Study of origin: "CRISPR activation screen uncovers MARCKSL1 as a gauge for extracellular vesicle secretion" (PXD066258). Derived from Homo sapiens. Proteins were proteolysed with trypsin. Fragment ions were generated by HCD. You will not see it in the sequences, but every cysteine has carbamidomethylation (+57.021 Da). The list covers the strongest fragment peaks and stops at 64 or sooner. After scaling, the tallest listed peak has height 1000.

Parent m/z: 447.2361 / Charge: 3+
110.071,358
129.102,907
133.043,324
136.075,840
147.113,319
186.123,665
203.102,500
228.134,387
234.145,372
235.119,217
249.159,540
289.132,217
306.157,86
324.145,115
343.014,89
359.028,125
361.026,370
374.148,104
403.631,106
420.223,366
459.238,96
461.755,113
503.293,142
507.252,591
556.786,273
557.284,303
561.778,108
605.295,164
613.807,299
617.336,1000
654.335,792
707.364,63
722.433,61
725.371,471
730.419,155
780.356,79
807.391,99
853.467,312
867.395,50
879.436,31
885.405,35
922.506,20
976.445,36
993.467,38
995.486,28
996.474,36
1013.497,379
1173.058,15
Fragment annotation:
* 147.11 = y1
* 234.15 = y2
* 420.22 = y3
* 557.28 = y4
* 654.34 = y5
* 725.37 = y6
* 853.47 = y7
* 1013.50 = y8
* 507.25 = y8^2+
* 556.79 = y9^2+
* 613.81 = y10^2+
* 228.13 = b2
* 129.10 = y1-18
* 707.36 = y6-18
* 995.49 = y8-18
* 996.47 = y8-17
* 605.30 = y10-17^2+
* 235.12 = PH internal
* 289.13 = CK internal
* 306.16 = APH internal
* 324.15 = HW internal
* 374.15 = NVC internal
* 459.24 = VCKA internal
* 110.07 = Imm-H
* 133.04 = Imm-C(cam)
Putative peptide: INVCKAPHWSK, confident, 99%
Chemical formula: C60H94N18O15S
Explained intensity: 59%
Cleavages seen: 10 of 10
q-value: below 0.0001
Species: Homo sapiens
Order not fixed by the main ion series: none